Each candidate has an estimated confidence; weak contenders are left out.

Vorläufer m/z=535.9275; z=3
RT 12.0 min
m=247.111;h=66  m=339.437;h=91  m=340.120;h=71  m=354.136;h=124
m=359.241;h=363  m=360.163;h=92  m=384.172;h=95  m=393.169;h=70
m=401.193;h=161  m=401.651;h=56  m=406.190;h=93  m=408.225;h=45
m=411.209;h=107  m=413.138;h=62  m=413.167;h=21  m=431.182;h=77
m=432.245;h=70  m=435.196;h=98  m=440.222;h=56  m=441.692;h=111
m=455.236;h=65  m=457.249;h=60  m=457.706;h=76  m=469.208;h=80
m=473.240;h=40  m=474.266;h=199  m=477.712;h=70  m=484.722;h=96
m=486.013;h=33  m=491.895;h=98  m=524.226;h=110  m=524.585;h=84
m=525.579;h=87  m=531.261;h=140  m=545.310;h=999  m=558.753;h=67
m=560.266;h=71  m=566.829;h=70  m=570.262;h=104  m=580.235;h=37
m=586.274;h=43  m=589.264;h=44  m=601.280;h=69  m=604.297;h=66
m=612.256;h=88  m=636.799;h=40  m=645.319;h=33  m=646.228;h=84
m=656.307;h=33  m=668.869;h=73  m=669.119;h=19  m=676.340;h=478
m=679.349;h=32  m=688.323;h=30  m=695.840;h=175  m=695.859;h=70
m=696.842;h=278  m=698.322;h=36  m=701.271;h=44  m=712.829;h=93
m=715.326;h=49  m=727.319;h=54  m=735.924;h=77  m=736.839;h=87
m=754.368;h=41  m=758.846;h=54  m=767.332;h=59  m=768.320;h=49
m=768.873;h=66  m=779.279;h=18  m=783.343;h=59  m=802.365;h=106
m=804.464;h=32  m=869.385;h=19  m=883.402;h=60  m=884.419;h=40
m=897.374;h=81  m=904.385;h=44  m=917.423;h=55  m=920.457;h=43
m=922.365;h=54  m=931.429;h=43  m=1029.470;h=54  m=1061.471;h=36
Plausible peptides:
- TNTDKQNQMAN(deam)AIR (0.99)
Modified residues: deamidation on N11; Elemental formula: C63H108N22O25S; Calculated mass: 1604.7577 Da; Precursor error: +1.9 ppm; Share of listed intensity explained: 36%; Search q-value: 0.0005; From protein: Transketolase (tkt, Q57BF3); Species: Brucella abortus; Measured neutral mass: 1604.761 Da
Explained peaks:
359.241  y3
393.169  b7-NH3²⁺
457.249  y4-NH3
474.266  y4
545.310  y5
560.266  b5
636.799  y11-NH3²⁺
645.319  y11²⁺
676.340  y6
688.323  b6
695.840  y12²⁺
802.365  b7
1029.470  y9-NH3
1061.471  b9

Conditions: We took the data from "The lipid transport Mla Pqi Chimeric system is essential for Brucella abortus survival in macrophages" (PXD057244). Sample from Brucella abortus. The sample: material: cell lysate; extract: Strep-tag affinity pull-down of MpcA (MagStrep XT beads). Digestion was done with trypsin. What were the spectra measured on? timsTOF Pro.